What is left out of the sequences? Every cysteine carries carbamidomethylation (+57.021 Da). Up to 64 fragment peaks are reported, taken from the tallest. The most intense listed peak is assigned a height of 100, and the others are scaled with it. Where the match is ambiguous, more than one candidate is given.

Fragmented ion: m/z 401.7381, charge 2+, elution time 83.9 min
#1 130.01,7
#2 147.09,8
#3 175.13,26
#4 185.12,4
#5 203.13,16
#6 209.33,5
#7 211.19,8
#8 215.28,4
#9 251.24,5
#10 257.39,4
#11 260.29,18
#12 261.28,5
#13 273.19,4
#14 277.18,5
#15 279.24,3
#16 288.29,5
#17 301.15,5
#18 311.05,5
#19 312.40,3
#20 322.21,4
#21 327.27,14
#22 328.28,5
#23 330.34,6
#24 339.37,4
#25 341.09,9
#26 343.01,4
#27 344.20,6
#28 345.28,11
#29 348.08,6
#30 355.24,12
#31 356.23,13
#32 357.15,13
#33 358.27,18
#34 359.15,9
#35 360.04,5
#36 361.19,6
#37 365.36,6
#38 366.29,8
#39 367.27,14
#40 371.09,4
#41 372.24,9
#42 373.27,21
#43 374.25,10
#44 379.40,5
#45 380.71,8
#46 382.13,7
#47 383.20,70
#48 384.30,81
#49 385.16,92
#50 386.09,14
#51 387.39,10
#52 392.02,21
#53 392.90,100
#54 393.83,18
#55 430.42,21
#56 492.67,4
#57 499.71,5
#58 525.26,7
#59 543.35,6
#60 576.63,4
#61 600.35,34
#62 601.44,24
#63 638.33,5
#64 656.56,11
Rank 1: DSGLGLLK
Estimated confidence: 0.99
PTMs: none | Chemical formula: C35H63N9O12 | Calculated mass: 801.4596 Da | Share of listed intensity explained: 31% | Cleavages seen: 2 of 7 | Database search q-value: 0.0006 | Protein: Thioredoxin domain-containing protein (ACOF00016_LOCUS10283, A0A7S3L5T3) | Location: 148-155 | Organism: Amphora coffeiformis | Observed mass: 801.462 Da | Order not fixed by the main ion series: D1-S2, G3-L7
Fragment assignments: [(147.09, "y1"), (175.13, "a2"), (185.12, "b2-H2O"), (203.13, "b2"), (260.29, "y2 or b3"), (355.24, "b4-H2O or y3-H2O"), (373.27, "y3 or b4"), (392.90, "prec-H2O^2+"), (430.42, "y4 or b5"), (525.26, "b6-H2O"), (600.35, "y6"), (656.56, "b7")]

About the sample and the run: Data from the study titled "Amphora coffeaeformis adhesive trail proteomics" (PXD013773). The biological source of the sample is Amphora coffeiformis. Sample details: material: adhesive trail material. The digest was prepared with trypsin. Peptides were fragmented with CID. Fragment masses are of low resolution, good to about 0.5 m/z.